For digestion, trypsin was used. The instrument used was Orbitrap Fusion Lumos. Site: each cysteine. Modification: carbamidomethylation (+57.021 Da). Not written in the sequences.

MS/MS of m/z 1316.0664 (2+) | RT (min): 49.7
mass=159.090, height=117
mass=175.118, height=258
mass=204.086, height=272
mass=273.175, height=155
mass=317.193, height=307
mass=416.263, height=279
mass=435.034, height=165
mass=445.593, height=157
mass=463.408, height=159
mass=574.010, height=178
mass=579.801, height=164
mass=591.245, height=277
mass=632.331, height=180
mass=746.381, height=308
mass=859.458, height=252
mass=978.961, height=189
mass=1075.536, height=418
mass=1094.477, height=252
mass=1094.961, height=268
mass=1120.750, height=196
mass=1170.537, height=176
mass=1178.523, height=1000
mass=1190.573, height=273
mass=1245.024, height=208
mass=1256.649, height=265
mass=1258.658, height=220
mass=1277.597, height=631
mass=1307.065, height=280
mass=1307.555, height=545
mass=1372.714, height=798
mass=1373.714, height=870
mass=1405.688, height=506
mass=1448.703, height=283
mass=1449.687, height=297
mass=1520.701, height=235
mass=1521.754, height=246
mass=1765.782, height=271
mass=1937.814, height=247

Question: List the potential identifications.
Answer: GSMPAYSGN(+0.98)NMDKSDSELNSEVAAR
Confidence: 90%
Close rivals: GSMPAYSGNN(+0.98)MDKSDSELNSEVAAR, probability 5%

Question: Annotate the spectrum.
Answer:
1178.52	y22^2+
1277.60	y12
1307.56	precursor-17^2+
1405.69	y13
1075.54	y10
746.38	y7
317.19	y3
1307.07	precursor-18^2+
416.26	y4
1190.57	y11
1765.78	y16
175.12	y1
859.46	y8
1094.48	y20^2+
1937.81	y18
1520.70	y14
632.33	y6